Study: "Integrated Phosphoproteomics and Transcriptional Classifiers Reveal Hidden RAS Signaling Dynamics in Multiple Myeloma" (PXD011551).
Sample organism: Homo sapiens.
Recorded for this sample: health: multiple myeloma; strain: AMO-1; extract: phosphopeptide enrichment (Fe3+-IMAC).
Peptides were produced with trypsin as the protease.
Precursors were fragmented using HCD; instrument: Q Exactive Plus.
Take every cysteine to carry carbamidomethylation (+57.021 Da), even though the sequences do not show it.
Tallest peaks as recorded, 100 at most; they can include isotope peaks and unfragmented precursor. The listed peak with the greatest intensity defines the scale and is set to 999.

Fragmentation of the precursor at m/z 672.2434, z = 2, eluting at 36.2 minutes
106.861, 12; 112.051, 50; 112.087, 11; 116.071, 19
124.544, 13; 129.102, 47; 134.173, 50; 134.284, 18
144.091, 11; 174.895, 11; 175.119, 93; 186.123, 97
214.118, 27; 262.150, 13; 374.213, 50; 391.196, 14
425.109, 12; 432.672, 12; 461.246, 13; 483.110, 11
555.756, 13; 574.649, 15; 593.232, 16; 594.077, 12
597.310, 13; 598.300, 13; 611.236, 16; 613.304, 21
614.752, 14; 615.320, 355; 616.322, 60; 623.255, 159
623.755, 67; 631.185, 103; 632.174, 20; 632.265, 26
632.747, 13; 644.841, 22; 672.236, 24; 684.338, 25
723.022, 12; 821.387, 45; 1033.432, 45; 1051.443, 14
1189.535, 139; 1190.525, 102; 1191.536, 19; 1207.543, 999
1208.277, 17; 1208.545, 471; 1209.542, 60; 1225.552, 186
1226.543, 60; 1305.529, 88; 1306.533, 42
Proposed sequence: AS[+79.9663]GEHS[+79.9663]PGSGAAR
Probability: 0.99
Other possibilities: none
Precursor error: +1.4 ppm
Share of listed intensity explained: 25%
Bond coverage: 5 of 12
Annotated peaks: y1 175.119, y4 374.213, y5 461.246, y7 615.320, b4 425.109, y7-H2O 597.310, y8-H3PO4 684.338, b6-H3PO4 631.185, precursor-H3PO4^2 623.255, imm. R-NH3 112.087, y7 M+1 616.322, precursor-H3PO4^2 M+1 623.755